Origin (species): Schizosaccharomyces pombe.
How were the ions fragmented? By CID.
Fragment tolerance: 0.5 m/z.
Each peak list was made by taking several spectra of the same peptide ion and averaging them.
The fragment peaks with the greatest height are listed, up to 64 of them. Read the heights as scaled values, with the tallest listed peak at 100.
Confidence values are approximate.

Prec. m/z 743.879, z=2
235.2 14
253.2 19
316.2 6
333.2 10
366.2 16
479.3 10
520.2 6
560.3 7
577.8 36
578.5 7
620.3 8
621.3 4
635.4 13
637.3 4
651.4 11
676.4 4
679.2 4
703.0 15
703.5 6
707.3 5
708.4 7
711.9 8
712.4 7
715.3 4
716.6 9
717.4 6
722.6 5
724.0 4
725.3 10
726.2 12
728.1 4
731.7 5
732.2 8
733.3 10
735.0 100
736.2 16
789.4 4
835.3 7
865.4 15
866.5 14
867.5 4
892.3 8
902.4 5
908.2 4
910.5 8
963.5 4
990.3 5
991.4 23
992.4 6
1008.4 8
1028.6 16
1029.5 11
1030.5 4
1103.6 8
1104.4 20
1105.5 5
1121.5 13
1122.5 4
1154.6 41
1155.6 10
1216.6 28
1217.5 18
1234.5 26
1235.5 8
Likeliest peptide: QGFPM[Oxidation]FQGVLLPH
Est. probability: 0.99
Chemical formula: C70H103N17O17S | Residues the ladder does not order: Q1-G2, P4-M5, F6-Q7, P12-H13
Identified fragments:
235.2 14 y2-18
253.2 19 y2
316.2 6 b3-17
333.2 10 b3
366.2 16 y3
479.3 10 y4
520.2 6 ?
560.3 7 ?
577.8 36 y10(2+)
578.5 7 y5
620.3 8 ?
621.3 4 ?
635.4 13 y6
637.3 4 ?
651.4 11 y11(2+)
676.4 4 ?
679.2 4 ?
703.0 15 ?
703.5 6 ?
707.3 5 b6-17
708.4 7 ?
711.9 8 ?
712.4 7 ?
715.3 4 ?
716.6 9 ?
717.4 6 ?
722.6 5 ?
724.0 4 ?
725.3 10 ?
726.2 12 ?
728.1 4 ?
731.7 5 ?
732.2 8 ?
733.3 10 ?
735.0 100 precursor-18(2+)
736.2 16 ?
789.4 4 ?
835.3 7 b7-17
865.4 15 ?
866.5 14 ?
867.5 4 ?
892.3 8 b8-17
902.4 5 ?
908.2 4 ?
910.5 8 y8
963.5 4 ?
990.3 5 ?
991.4 23 b9-17
992.4 6 b9-17 iso1
1008.4 8 b9
1028.6 16 ?
1029.5 11 ?
1030.5 4 ?
1103.6 8 b10-18
1104.4 20 ?
1105.5 5 ?
1121.5 13 b10
1122.5 4 b10 iso1
1154.6 41 y10
1155.6 10 y10 iso1
1216.6 28 b11-18
1217.5 18 b11-18 iso1
1234.5 26 b11
1235.5 8 b11 iso1